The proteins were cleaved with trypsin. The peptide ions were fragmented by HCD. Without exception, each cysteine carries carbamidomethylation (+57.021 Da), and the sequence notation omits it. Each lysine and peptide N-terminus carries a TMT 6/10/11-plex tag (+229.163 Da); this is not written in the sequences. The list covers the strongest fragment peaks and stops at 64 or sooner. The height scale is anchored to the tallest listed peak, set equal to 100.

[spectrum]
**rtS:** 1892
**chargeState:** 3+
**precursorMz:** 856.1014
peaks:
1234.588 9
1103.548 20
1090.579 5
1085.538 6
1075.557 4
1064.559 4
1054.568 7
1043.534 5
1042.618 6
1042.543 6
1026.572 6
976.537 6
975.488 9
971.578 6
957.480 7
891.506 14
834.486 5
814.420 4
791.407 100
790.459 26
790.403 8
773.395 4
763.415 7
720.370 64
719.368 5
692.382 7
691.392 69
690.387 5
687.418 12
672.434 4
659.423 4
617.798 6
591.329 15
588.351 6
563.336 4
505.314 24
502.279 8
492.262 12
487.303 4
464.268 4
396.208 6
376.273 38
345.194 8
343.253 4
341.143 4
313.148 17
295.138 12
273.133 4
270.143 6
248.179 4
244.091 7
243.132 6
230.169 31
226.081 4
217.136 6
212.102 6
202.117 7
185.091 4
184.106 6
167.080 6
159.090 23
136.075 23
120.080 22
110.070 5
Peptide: DFVEAPSQMLENWVWEK - 0.99
Formula: C113[13C]8H178N24[15N]2O33S
Calculated mass: 2565.2979 Da
Precursor error: -6.1 ppm
Share of listed intensity explained: 74%
Bonds covered: 14 of 16
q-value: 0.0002
Observed mass: 2565.282 Da
Residues whose order the peaks leave open: P6-S7, L10-E11
Peak labels:
791.407	b5
691.392	y3
720.370	b4
376.273	y1
230.169	tag ion
790.459	y4
505.314	y2
159.090	imm(W)
120.080	imm(F)
1103.548	b8
313.148	int PSQ
591.329	b3
492.262	b2
295.138	int PSQ-H2O
975.488	b7
1234.588	b9
345.194	b1
763.415	a5
244.091	int EN
957.480	b7-H2O
976.537	y5
1085.538	b8-H2O
167.080	int PS-H2O
243.132	int LE
1090.579	y6
464.268	a2
487.303	y2-H2O
226.081	int EN-H2O
1075.557	a8
185.091	int PS
773.395	b5-H2O
563.336	a3